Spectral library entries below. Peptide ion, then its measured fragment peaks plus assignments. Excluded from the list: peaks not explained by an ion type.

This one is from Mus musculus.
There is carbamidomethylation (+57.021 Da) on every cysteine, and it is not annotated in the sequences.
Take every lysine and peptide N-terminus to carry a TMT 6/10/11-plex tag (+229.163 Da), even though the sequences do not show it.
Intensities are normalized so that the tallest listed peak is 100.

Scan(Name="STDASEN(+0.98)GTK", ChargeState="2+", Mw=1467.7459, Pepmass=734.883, ms2={230.171: (100, "tag ion"), 289.208: (11, "a1"), 317.203: (16, "b1"), 376.277: (29, "y1"), 390.256: (6, "a2"), 418.251: (8, "b2"), 477.325: (6, "y2"), 515.268: (3, "b3-H2O"), 533.279: (67, "b3"), 534.347: (54, "y3"), 604.316: (14, "b4"), 649.374: (12, "y4"), 663.354: (5, "a5"), 691.349: (11, "b5"), 725.877: (3, "parent-H2O++"), 778.418: (5, "y5"), 792.396: (6, "a6"), 820.391: (9, "b6"), 865.450: (8, "y6"), 917.408: (3, "b7-H2O"), 935.419: (31, "b7"), 936.488: (15, "y7"), 992.441: (5, "b8"), 1051.514: (3, "y8"), 1152.570: (4, "y9")})
Est. probability: 99%

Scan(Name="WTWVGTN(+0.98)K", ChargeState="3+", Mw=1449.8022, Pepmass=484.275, ms2={159.077: (10, "internal GT"), 159.092: (60, "imm(W)"), 230.171: (94, "tag ion"), 316.185: (15, "y4-H2O++"), 376.277: (84, "y1"), 388.256: (13, "a1"), 416.251: (49, "b1"), 489.304: (17, "a2"), 491.304: (46, "y2"), 499.287: (22, "b2-H2O"), 517.298: (100, "b2"), 592.352: (11, "y3"), 631.362: (31, "y4-H2O"), 649.373: (48, "y4"), 675.383: (27, "a3"), 685.368: (12, "b3-H2O"), 703.378: (31, "b3")})
Est. probability: 99%

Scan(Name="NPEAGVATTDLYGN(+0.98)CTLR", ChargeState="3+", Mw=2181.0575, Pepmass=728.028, ms2={136.076: (17, "imm(Y)"), 155.082: (4, "internal AT-H2O"), 158.093: (4, "y1-NH3"), 173.093: (6, "internal AT"), 175.120: (16, "y1"), 217.082: (4, "internal TD"), 230.171: (13, "tag ion"), 288.204: (4, "y2"), 316.218: (4, "a1"), 336.119: (4, "internal YGN(+0.98)"), 344.214: (31, "b1"), 542.315: (5, "a3"), 549.282: (29, "y4"), 570.310: (25, "b3"), 613.352: (4, "a4"), 641.347: (19, "b4"), 664.310: (5, "y5"), 698.369: (100, "b5"), 721.331: (35, "y6"), 769.442: (15, "a6"), 797.437: (40, "b6"), 868.475: (17, "b7"), 884.395: (32, "y7"), 997.479: (17, "y8"), 1112.506: (11, "y9"), 1185.597: (9, "b10"), 1213.554: (6, "y10"), 1314.602: (4, "y11")})
Est. probability: 99%

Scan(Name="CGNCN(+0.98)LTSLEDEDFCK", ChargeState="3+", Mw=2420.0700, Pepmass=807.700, ms2={120.081: (18, "imm(F)"), 133.044: (8, "imm(C(cam))"), 173.129: (14, "internal SL-CO"), 201.124: (9, "internal SL"), 217.083: (6, "internal ED-CO"), 227.067: (7, "internal ED-H2O"), 230.171: (56, "tag ion"), 245.077: (11, "internal ED"), 376.276: (41, "y1"), 390.202: (14, "b1"), 447.224: (8, "b2"), 536.308: (40, "y2"), 561.267: (21, "b3"), 683.376: (24, "y3"), 693.302: (7, "a4"), 721.299: (8, "b4"), 798.404: (13, "y4"), 836.325: (100, "b5"), 927.446: (6, "y5"), 949.409: (16, "b6"), 1032.445: (6, "b7-H2O"), 1042.472: (11, "y6"), 1050.458: (11, "b7"), 1119.479: (15, "b8-H2O"), 1137.493: (6, "b8"), 1171.519: (7, "y7")})
Est. probability: 99%